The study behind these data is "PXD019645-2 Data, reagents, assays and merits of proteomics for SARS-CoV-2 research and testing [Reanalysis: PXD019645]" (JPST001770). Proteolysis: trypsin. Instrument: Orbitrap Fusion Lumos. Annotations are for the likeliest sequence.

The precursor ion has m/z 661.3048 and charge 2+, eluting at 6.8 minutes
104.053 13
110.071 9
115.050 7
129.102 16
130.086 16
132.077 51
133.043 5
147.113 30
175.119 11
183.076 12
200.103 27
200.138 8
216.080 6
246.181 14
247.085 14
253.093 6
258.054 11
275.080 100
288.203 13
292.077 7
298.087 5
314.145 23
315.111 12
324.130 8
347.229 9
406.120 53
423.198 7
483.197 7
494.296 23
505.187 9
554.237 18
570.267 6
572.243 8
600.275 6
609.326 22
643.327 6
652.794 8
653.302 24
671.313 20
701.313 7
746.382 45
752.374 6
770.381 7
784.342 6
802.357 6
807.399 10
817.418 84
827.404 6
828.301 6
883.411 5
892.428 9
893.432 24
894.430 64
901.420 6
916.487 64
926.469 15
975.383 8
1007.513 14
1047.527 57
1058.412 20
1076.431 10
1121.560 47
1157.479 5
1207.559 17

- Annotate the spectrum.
  y1	147.113
y2	246.181
y3	347.229
y4	494.296
y5	609.326
y6	746.382
y7	817.418
y8	916.487
y9	1047.527
y10	1207.559
b2	275.080
b3	406.120
b4	505.187
b8	975.383
b9	1076.431
y1-18	129.102
y1-17	130.086
b2-17	258.054
b9-18	1058.412
b10-18	1157.479
a2	247.085
parent-17^2	652.794
int. HD	253.093
int. C[+57.0215]M	292.077
int. AHD	324.130
int. VAHD	423.198
M immonium	104.053
H immonium	110.071
C(cam) immonium	133.043

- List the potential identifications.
  NC[+57.0215]MVAHDFTVK (0.99)